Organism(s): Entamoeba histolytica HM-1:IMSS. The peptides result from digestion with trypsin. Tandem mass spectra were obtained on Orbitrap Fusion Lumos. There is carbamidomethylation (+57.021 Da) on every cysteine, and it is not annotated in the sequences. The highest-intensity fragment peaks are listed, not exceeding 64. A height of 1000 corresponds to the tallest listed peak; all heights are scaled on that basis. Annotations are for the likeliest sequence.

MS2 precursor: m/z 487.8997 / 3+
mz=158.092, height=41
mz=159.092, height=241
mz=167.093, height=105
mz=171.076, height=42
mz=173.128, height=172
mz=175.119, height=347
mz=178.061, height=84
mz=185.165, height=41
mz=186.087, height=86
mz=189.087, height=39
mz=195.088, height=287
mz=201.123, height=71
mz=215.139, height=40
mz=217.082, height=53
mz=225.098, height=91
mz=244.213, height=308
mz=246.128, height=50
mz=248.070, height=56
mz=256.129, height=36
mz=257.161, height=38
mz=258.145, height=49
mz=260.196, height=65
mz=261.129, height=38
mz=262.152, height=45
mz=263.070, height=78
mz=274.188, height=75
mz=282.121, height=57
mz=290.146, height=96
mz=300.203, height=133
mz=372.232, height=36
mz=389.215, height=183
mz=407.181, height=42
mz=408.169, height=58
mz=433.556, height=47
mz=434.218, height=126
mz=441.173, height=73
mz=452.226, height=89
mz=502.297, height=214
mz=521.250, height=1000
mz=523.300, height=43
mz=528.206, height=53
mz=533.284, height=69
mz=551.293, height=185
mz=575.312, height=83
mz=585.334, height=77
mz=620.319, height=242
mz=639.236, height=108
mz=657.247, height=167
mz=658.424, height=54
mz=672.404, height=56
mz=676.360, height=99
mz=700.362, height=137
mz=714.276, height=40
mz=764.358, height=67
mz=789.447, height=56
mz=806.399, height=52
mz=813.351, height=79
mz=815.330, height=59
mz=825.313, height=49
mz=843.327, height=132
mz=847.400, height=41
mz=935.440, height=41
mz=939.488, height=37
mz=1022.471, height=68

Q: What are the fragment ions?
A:
* 158.092 = y1-17
* 167.093 = a2
* 175.119 = y1
* 195.088 = b2
* 258.145 = SIG internal
* 282.121 = b3
* 290.146 = y2
* 389.215 = y3
* 407.181 = b8(2+)
* 434.218 = b5-18
* 452.226 = b5
* 502.297 = y4
* 523.300 = a6
* 533.284 = b6-18
* 551.293 = b6
* 585.334 = y5-64
* 700.362 = y6-64
* 764.358 = y6
* 813.351 = b8
* 847.400 = y7-64

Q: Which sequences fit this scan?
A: GHSIGVM(+15.99)DM(+15.99)LVDR
Assignment confidence: 99%
Could also be: none in contention
Another precursor seems to contribute: TDSHSEWVSCVR (3+, m/z 488.22): b2 217.082, y2 274.188, b4 441.173, y4 521.250, b5 528.206, y5 620.319, b6 657.247, y6 806.399, b7 843.327, y7 935.440, y8 1022.471